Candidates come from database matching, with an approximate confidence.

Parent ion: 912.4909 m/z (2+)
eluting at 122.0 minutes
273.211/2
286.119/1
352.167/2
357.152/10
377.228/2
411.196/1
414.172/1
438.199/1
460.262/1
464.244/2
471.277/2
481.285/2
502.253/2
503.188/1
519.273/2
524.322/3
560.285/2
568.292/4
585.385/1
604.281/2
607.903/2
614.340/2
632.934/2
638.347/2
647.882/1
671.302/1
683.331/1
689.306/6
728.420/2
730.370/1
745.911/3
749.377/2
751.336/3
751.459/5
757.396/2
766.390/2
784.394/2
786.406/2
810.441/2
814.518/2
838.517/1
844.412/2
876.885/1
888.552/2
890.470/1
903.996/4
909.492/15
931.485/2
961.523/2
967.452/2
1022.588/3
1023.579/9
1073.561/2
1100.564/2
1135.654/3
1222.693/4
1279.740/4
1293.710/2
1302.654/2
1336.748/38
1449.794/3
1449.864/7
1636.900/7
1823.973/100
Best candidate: STWIGGSILASLDTFKK, confident
Error: -8.6 ppm
Backbone bonds with an ion: 8 of 16
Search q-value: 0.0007
Observed mass: 1822.967 Da
Order taken from the database: S1-I4, A10-S11, D13-K17
Fragment ions:
b3-H2O: 357.152
y5: 638.347
b7-H2O: 671.302
b8-H2O: 784.394
prec-NH3(2+): 903.996
y8: 909.492
y9: 1022.588
b11: 1073.561
y10: 1135.654
y11: 1222.693
y12: 1279.740
y13: 1336.748
prec: 1823.973

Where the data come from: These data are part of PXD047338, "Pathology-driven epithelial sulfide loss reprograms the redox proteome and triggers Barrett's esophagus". The sample under study is from Homo sapiens. Sample conditions: material: esophageal biopsy. The proteins had been digested by trypsin. Measurements were performed with timsTOF Pro 2 as the instrument.